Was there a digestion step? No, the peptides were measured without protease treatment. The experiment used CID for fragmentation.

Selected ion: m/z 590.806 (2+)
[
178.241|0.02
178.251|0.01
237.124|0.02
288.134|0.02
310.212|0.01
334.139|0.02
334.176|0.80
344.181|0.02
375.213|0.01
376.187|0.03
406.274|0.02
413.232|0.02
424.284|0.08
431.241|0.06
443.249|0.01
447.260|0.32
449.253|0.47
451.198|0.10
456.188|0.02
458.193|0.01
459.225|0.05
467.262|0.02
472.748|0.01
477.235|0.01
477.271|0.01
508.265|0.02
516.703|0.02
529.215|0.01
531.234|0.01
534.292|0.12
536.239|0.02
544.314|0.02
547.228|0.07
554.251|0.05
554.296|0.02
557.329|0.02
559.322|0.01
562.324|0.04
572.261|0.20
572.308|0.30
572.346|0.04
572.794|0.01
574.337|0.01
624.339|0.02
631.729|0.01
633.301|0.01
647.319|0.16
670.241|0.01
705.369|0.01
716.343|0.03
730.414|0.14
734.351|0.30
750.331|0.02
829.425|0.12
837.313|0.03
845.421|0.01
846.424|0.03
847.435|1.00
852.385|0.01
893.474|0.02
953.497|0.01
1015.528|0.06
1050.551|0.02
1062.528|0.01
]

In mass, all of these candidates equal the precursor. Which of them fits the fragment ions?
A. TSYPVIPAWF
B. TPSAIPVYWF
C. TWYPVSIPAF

Answer: C

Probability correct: 0.99
Fragment matches:
b7 847.435
y3 334.176
y4 447.260
b6 734.351
b5 647.319
y7 730.414
y5 534.292
b7-H2O 829.425
b3 451.198
b9 1015.528
b6-H2O 716.343
y8 893.474
b2 288.134
y2 237.124